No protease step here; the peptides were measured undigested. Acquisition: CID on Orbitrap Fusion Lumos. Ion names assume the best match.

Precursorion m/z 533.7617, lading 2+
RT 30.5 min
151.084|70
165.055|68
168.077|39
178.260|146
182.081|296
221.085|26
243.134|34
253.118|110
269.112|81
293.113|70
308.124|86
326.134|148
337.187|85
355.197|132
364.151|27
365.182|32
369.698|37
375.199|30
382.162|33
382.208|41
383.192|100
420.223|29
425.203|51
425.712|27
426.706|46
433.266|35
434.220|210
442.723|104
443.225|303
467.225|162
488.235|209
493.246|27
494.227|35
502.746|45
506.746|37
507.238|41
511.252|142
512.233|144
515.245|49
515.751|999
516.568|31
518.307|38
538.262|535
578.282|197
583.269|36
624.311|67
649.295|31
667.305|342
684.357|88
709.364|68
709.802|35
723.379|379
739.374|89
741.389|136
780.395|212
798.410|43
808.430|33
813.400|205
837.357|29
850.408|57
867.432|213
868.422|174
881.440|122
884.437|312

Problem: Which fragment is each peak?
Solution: 168.077 = b2-H2O; 182.081 = y1; 243.134 = int(LE); 293.113 = y2-H2O; 369.698 = b7-H2O²⁺; 382.208 = b4-H2O; 383.192 = b4-NH3; 434.220 = b8-H2O²⁺; 443.225 = b8²⁺; 467.225 = y3; 511.252 = b5-H2O; 512.233 = b5-NH3; 538.262 = y4; 583.269 = b6-NH3; 649.295 = y5-H2O; 667.305 = y5; 739.374 = b7-NH3; 780.395 = y6; 867.432 = b8-H2O; 868.422 = b8-NH3; 881.440 = y7

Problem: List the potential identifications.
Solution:
1. QGTLEAREY (confident, 99%)
Likely also present: EEVRQVGSY (2+), giving 269.112 = y2; 326.134 = y3; 425.203 = y4; 709.364 = y6; 741.389 = b6; 798.410 = b7; 808.430 = y7